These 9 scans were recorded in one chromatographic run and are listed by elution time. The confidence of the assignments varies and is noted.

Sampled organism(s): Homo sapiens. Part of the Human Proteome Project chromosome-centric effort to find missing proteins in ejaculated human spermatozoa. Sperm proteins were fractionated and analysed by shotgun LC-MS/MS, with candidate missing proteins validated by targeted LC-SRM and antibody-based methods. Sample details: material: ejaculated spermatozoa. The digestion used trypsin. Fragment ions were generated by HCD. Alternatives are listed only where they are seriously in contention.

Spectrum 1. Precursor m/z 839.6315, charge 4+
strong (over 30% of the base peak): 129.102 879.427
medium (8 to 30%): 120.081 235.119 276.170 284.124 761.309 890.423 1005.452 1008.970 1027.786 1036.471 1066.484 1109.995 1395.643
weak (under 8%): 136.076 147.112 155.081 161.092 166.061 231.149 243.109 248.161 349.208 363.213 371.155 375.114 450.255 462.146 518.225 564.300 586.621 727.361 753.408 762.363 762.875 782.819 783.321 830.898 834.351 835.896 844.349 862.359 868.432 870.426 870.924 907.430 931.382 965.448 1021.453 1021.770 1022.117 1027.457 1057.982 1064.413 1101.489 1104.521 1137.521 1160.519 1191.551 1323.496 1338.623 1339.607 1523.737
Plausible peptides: {"FKPGESFGGETSN(+0.98)SGDPHKGFSVDYYNTTTK": "99%"}
Elemental formula: C148H211N37O53
Intensity explained: 81%
Identified fragments:
129.102  y1-18
879.427  y15^2+
276.170  b2
120.081  imm(F)
890.423  y7
1066.484  y19^2+
1027.786  y29^3+ iso1
1005.452  y8
235.119  internal-PH
1109.995  y20^2+
1395.643  y12
284.124  internal-PGE
1008.970  y18^2+
1036.471  b10
727.361  y6
363.213  internal-PHK
564.300  y5
1027.457  y29^3+
371.155  internal-PGES
870.924  y15-18^2+ iso1
1191.551  y10
248.161  y2
349.208  y3
965.448  y17^2+
1160.519  y21^2+
870.426  y15-18^2+
136.076  imm(Y)
155.081  internal-PG
450.255  y4
1523.737  y13
830.898  y14^2+
147.112  y1
518.225  internal-PGESF
1104.521  y9
1101.489  y20-17^2+
907.430  b9
1338.623  y11
375.114  internal-N(+0.98)SGD
1137.521  b11
586.621  y15^3+

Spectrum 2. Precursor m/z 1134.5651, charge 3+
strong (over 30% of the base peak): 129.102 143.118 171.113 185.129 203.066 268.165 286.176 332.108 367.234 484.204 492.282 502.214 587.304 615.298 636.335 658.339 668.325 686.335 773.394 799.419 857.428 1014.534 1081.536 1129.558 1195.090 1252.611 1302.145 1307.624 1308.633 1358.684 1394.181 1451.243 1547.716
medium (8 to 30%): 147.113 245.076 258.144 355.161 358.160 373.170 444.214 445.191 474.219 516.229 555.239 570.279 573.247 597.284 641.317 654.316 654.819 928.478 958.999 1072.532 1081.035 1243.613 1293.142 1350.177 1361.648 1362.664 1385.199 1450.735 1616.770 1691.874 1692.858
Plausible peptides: {"GLSDELALVDLDEDKLKGETMDLQHGSPFTK": "99%"}
Elemental formula: C147H237N37O53S
Intensity explained: 70%
Identified fragments:
143.118  a2
1252.611  y22^2+
492.282  y4
1302.145  y23^2+
1358.684  y24^2+
686.335  b7
636.335  y6
171.113  b2
502.214  b5
1451.243  y26^2+ iso1
773.394  y7
1547.716  y14
332.108  internal-SDE
1014.534  y9
1195.090  y21^2+
484.204  b5-18
799.419  b8
668.325  b7-18
1081.536  y19^2+ iso1
129.102  y1-18
615.298  b6
587.304  a6
1129.558  y10
658.339  a7
185.129  internal-LA
203.066  internal-SD
245.076  internal-DE
358.160  internal-DEL
445.191  internal-LSDE
373.170  b4
958.999  y17^2+
1385.199  y25-18^2+
258.144  b3
1450.735  y26^2+
474.219  a5
597.284  b6-18
1081.035  y19^2+
355.161  b4-18
1361.648  y12
1293.142  y23-18^2+
147.113  y1

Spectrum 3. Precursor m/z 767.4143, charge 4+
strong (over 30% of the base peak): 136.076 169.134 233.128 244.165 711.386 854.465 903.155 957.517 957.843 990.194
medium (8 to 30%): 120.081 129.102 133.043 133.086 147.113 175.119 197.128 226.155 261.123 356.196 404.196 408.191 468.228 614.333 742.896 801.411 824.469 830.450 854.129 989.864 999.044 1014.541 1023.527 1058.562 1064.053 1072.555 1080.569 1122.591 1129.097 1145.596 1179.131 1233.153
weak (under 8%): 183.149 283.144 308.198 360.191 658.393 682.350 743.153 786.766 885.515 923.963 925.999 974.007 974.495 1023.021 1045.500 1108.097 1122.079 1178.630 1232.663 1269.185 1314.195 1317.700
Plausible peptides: {"VPYFAMPVREPERYPLPTVLPPLC(+57.02)PK": "99%"}
Elemental formula: C145H224N34O35S2
Intensity explained: 65%
Identified fragments:
711.386  y6
244.165  y2
233.128  internal-PY-28
903.155  y23^3+
990.194  y25^3+ iso1
854.465  y22^3+ iso1
169.134  a2
136.076  imm(Y)
261.123  internal-PY
197.128  b2
1072.555  b18^2+
356.196  y6^2+
614.333  y5
854.129  y22^3+
404.196  y3
120.081  imm(F)
989.864  y25^3+
129.102  y1-18
147.113  y1
1122.591  b19^2+ iso1
468.228  internal-PPLC(+57.02)
226.155  y2-18
133.043  imm(C(cam))
1179.131  b20^2+ iso1
408.191  internal-PYF
824.469  y7
830.450  y21^3+
786.766  y20^3+
1178.630  b20^2+
1122.079  b19^2+
360.191  b3
308.198  internal-PLP

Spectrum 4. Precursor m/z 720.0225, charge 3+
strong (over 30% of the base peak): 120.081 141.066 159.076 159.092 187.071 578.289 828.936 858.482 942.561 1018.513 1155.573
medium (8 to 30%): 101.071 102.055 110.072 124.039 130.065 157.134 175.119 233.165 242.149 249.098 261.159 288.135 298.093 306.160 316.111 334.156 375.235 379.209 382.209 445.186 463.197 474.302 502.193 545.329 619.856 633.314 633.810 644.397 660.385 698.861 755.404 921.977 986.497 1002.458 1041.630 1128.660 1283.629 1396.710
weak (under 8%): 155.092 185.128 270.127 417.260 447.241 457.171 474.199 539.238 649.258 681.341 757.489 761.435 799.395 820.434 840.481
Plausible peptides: {"GEEWFILQHC(+57.02)PTWVSLR": "99%"}
Elemental formula: C100H144N26O26S
Intensity explained: 79%
Identified fragments:
858.482  y7
187.071  b2
159.076  a2
1018.513  y8
159.092  imm(W)
1155.573  y9
120.081  imm(F)
828.936  y13^2+
578.289  y9^2+
755.404  y12^2+
316.111  b3
698.861  y11^2+
633.810  y10-17^2+
110.072  imm(H)
375.235  y3
175.119  y1
102.055  imm(E)
474.302  y4
633.314  y10-18^2+
233.165  internal-FI-28
660.385  y5
334.156  internal-WF
921.977  y14^2+
261.159  internal-FI
101.071  imm(Q)
1283.629  y10
445.186  internal-EWF-18
306.160  internal-WF-28
288.135  internal-TW
379.209  internal-LQH
502.193  b4
242.149  internal-LQ
463.197  internal-EWF
1396.710  y11
986.497  y15^2+
474.199  a4
761.435  y6
649.258  b5
447.241  internal-WFI
539.238  internal-LQHC(+57.02)

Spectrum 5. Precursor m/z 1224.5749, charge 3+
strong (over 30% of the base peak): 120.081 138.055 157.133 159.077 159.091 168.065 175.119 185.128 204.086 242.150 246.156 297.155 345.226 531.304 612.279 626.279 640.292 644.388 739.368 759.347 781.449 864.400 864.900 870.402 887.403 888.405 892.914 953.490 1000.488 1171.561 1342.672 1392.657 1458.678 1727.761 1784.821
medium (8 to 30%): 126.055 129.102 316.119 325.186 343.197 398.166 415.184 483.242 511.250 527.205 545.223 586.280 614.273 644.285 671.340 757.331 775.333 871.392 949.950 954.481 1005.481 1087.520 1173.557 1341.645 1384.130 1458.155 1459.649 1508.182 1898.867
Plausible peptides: {"IAGTN(+0.98)AEVMPAQWEFQIGPC(+57.02)EGISMGDHLWVAR": "95%"}
Elemental formula: C162H243N43O49S3
Intensity explained: 66%
Identified fragments:
1171.561  y10
1784.821  y16
781.449  y6
1392.657  y24^2+
892.914  y16^2+
531.304  y4
185.128  b2
870.402  b9-18
175.119  y1
953.490  y8
345.226  y3
297.155  internal-PAQ
246.156  y2
612.279  internal-PAQWE
864.900  y15^2+ iso1
157.133  a2
739.368  b8-18
888.405  b9
120.081  imm(F)
759.347  internal-PAQWEF
159.077  internal-GT
640.292  b7-18
644.388  y5
864.400  y15^2+
159.091  imm(W)
242.150  b3
511.250  b6-18
325.186  b4-18
415.184  internal-N(+0.98)AEV
1458.155  y25^2+
586.280  y10^2+
671.340  y12^2+
1384.130  y24-17^2+
871.392  b9-17
343.197  b4

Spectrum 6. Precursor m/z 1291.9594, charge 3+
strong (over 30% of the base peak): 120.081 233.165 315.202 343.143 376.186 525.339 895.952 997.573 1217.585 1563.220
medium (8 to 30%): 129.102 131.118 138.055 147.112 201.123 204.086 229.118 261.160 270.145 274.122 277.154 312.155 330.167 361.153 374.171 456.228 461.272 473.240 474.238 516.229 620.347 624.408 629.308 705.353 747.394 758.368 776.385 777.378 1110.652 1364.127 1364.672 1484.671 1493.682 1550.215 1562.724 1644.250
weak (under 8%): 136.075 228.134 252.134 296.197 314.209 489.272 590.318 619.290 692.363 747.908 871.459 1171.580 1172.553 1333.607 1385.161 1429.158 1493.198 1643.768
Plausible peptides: {"FLDLTDAIEEGTLDGLDHSDFQDTDIPFEVPLPAK": "90%"}
Elemental formula: C174H261N39O61
Intensity explained: 51%
Identified fragments:
376.186  b3
525.339  y5
315.202  y3
997.573  y9
120.081  imm(F)
233.165  a2
776.385  b7
261.160  b2
624.408  y6
229.118  internal-LD
1110.652  y10
374.171  internal-PFE
201.123  y2-17
758.368  b7-18
129.102  y1-18
461.272  a4
147.112  y1
473.240  internal-DIPF
330.167  internal-DLT
705.353  b6
312.155  internal-DLT-18
1484.671  y27-17^2+
590.318  b5
1493.198  y27^2+
489.272  b4
871.459  b8-18

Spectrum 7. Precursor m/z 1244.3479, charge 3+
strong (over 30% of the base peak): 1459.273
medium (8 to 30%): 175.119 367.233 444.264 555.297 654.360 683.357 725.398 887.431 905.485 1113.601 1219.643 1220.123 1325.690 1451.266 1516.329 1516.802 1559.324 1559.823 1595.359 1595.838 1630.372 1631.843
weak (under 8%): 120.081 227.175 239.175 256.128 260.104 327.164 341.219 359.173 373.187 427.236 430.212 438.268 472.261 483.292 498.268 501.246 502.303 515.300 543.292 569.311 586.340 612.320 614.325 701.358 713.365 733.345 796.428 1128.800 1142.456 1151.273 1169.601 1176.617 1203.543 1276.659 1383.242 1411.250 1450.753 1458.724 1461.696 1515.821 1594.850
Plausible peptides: {"LAMGVAASLPGLVLPDILLIGQPAEDRDC(+57.02)SGLVLTR": "90%"}
Elemental formula: C164H280N44O50S2
Intensity explained: 62%
Identified fragments:
1459.273  y27^2+
1559.823  y29^2+ iso1
1113.601  y20^2+
367.233  internal-PGLV
683.357  b8-18
1630.372  y31^2+
905.485  y8
175.119  y1
1325.690  y24^2+
1451.266  y27-17^2+ iso1
1595.359  y30^2+ iso1
1516.329  y28^2+ iso1
1559.324  y29^2+
1219.643  y22^2+
887.431  y16^2+
614.325  b7
359.173  internal-AMGV
1594.850  y30^2+
543.292  b6
1450.753  y27-17^2+
796.428  b9-18
472.261  b5
373.187  b4
1515.821  y28^2+
1176.617  y10
260.104  internal-AMG
515.300  a6
701.358  b8
227.175  internal-IL

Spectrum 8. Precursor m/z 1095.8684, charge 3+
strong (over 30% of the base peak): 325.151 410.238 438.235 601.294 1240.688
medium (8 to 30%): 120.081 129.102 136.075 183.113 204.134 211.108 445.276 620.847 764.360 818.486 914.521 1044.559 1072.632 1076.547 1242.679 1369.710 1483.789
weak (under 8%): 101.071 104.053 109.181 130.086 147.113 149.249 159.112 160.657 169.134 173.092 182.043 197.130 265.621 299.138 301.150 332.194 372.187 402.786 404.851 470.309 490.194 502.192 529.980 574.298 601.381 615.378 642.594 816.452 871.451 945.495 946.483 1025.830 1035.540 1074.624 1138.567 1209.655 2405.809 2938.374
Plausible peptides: {"(-17.03)-QVNIYYYLEDDSMSVIEPVVENSGILQGK": "99%"}
Elemental formula: C147H225N33O50S
Intensity explained: 74%
Identified fragments:
438.235  b4
325.151  b3
410.238  a4
601.294  b5
1240.688  y12
764.360  b6
136.075  imm(Y)
211.108  b2
445.276  y4
183.113  a2
620.847  y12^2+
1044.559  y10
204.134  y2
129.102  y1-18
147.113  y1
945.495  y9
101.071  imm(Q)
332.194  y3
816.452  y8
615.378  y6
197.130  internal-PV
104.053  imm(M)
169.134  internal-PV-28
130.086  y1-17
1025.830  y27^3+
490.194  internal-YYY
372.187  internal-NSGI

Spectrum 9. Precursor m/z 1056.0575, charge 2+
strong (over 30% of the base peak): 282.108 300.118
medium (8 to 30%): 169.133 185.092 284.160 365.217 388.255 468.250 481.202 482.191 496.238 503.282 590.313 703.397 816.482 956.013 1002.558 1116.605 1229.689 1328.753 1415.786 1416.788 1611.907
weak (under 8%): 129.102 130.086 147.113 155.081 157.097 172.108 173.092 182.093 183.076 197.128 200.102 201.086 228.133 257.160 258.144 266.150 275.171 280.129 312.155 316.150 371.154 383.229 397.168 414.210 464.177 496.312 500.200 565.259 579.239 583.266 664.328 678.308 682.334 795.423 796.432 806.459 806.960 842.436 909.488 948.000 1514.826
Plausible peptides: {"Q(+0.98)APSDPVSVLNWLLSDLQK": "75%", "QAPSDPVSVLNWLLSDLQK as its M+1 isotope": "20%"}
Identified fragments (top candidate):
300.118  internal-PSD
282.108  internal-PSD-18
590.313  y5
1229.689  y10
703.397  y6
1116.605  y9
169.133  internal-PV-28
1611.907  y14
1416.788  y12 iso1
1415.786  y12
816.482  y7
1002.558  y8
496.238  internal-PSDPV
503.282  y4
388.255  y3
956.013  y17^2+
284.160  internal-PVS
482.191  b5-18
1328.753  y11
185.092  internal-PS
275.171  y2
258.144  y2-17
266.150  internal-PVS-18
197.128  internal-PV
383.229  internal-PVSV
147.113  y1
397.168  internal-PSDP
371.154  internal-APSD
806.960  y14^2+ iso1
579.239  b6-18
157.097  internal-PS-28
257.160  y2-18
806.459  y14^2+
414.210  internal-LNW
130.086  y1-17
280.129  b3-18
173.092  a2
129.102  y1-18
678.308  b7-18
201.086  b2
500.200  b5
312.155  internal-DPV
496.312  internal-PVSVL
183.076  b2-18
316.150  internal-LSD
228.133  internal-LN